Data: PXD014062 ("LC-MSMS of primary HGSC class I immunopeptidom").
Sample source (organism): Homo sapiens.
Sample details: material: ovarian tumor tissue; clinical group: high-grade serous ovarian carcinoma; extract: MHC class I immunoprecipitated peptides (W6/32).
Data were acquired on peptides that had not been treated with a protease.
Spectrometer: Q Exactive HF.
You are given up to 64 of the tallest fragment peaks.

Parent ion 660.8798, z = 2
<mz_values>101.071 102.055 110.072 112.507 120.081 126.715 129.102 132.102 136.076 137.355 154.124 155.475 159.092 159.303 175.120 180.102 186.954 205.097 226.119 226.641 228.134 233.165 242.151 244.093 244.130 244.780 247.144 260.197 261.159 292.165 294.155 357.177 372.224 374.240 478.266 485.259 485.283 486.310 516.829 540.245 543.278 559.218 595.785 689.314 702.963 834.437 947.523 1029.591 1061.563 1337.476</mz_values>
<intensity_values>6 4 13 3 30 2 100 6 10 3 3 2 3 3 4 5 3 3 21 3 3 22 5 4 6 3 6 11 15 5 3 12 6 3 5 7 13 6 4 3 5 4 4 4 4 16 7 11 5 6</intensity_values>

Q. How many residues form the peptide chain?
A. The peptide has 11 residues.

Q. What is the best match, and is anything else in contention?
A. KYSVINEINKI, near certain, 99%

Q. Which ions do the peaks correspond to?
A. 102.055 = imm. E, 132.102 = y_1, 136.076 = imm. Y, 260.197 = y_2, 292.165 = b_2, 374.240 = y_3, 478.266 = b_4, 834.437 = b_7, 947.523 = b_8, 1029.591 = y_9, 1061.563 = b_9

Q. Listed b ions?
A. b2, b4, b7, b8 and b9.

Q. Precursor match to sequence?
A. Expected m/z 660.8797; deviation +0.1 ppm.

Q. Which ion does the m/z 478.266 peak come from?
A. Ion: b_4. m/z: 478.266. Corresponds to the first 4 residues (KYSV), charge 1+.